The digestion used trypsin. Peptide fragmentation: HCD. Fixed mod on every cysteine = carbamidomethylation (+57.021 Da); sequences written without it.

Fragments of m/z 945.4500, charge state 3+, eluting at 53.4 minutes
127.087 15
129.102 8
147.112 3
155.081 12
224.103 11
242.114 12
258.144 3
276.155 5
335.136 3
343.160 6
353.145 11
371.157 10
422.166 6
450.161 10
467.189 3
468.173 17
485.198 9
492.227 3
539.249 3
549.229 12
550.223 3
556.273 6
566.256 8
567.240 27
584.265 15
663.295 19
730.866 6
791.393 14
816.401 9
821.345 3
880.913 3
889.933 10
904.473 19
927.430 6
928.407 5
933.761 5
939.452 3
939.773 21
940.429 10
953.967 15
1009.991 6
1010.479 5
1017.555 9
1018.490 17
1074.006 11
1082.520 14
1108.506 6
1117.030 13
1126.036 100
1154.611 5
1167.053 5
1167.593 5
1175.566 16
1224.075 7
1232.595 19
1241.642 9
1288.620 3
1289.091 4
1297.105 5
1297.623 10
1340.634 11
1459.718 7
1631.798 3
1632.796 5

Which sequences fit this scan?
GPSENVSQEQFTASMSHLLKGNSEEK
Match probability: 0.99
Other contenders: none found

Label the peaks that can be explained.
a2 127.087
y1-H2O 129.102
y1 147.112
b2 155.081
b3-H2O 224.103
b3 242.114
y2-H2O 258.144
y2 276.155
a4 343.160
b4-H2O 353.145
b4 371.157
b5-H2O 467.189
b5-NH3 468.173
b5 485.198
y4 492.227
a6 556.273
b6-H2O 566.256
b6-NH3 567.240
b6 584.265
y6 663.295
y7 791.393
y15(2+) 816.401
y16(2+) 889.933
y8 904.473
b9 928.407
precursor-H2O(3+) 939.452
precursor-NH3(3+) 939.773
y17(2+) 953.967
y18-NH3(2+) 1009.991
y9 1017.555
y18(2+) 1018.490
y19-NH3(2+) 1074.006
y19(2+) 1082.520
y20-H2O(2+) 1117.030
y20(2+) 1126.036
y10 1154.611
y21-NH3(2+) 1167.053
y21(2+) 1175.566
y22-NH3(2+) 1224.075
y22(2+) 1232.595
y11 1241.642
y23(2+) 1297.105
y24(2+) 1340.634
y13 1459.718
y15 1631.798
y15 isotope 1632.796

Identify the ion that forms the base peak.
The identity of the m/z 1126.036 peak is y20(2+): the last 20 residues (SQEQFTASMSHLLKGNSEEK), charge 2+.